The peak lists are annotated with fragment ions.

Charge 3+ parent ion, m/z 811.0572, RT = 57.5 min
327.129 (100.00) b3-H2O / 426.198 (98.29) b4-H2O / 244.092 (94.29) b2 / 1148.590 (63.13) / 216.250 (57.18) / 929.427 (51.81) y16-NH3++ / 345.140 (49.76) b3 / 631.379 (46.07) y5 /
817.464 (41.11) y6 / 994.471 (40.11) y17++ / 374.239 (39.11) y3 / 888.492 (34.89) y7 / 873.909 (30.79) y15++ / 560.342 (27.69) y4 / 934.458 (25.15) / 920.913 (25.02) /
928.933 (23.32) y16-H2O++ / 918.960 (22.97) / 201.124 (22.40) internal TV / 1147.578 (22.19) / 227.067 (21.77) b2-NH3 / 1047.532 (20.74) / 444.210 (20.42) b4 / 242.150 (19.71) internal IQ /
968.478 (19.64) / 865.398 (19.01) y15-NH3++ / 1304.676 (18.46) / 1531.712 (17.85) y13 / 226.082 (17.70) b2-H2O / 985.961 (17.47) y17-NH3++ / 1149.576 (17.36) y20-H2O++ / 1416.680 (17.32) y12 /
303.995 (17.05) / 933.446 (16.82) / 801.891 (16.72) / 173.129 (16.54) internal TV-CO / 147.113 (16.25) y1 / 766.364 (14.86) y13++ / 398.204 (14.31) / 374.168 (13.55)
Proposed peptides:
1. DQTVIQNTDGNNNEAWAK(cm)NLK | fair, 75%
2. something unlisted | speculative, 25%
Precursor neutral mass: 2430.150 Da

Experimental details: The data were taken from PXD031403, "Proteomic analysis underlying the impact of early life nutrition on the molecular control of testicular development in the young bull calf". Taxonomy: Bos taurus. Conditions of this sample: material: testes parenchyma. Protein digestion was performed with trypsin. Setup: Q Exactive, HCD.